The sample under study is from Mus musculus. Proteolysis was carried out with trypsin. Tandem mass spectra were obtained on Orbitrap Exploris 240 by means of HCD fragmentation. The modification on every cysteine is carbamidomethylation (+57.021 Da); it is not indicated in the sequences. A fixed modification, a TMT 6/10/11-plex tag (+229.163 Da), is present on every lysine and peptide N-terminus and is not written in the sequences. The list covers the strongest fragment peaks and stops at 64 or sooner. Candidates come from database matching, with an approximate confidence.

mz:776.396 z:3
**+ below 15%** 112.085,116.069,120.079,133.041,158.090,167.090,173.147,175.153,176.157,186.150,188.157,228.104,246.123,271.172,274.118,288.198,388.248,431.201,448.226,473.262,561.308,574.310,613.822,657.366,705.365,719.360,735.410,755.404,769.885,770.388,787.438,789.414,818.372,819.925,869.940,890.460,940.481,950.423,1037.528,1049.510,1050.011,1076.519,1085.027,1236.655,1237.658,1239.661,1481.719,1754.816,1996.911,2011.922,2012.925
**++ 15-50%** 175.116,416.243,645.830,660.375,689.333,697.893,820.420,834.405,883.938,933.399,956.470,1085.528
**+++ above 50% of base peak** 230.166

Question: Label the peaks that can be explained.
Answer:
175.12: y1 +R
288.20: y2 +L
448.23: y3 +C
561.31: y4 +L
660.38: y5 +V
789.41: y6 +E
890.46: y7 +T
1037.53: y8 +F
697.89: y9^2 +K
755.40: y10^2 +D
819.93: y11^2 +E
956.47: y14^2 +GTD
416.24: b1 +W
473.26: b2 +G
574.31: b3 +T
689.33: b4 +D
818.37: b5 +E
933.40: b6 +D
645.83: b7^2 +K
719.36: b8^2 +F
769.89: b9^2 +T
834.41: b10^2 +E
883.94: b11^2 +V
940.48: b12^2 +L
158.09: y1-NH3
271.17: y2-NH3
431.20: y3-NH3
388.25: a1
770.39: parent-H2O^3
246.12: internal LC-CO
274.12: internal LC
735.41: internal KFTE
112.09: R-NH3 immonium
120.08: F immonium
133.04: C(cam) immonium
230.17: whole tag
820.42: y11^2+i

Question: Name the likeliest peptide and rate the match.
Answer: WGTDEDKFTEVLCLR, secure

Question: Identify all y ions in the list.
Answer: y1, y2, y3, y4, y5, y6, y7, y8, y9, y10, y11 and y14.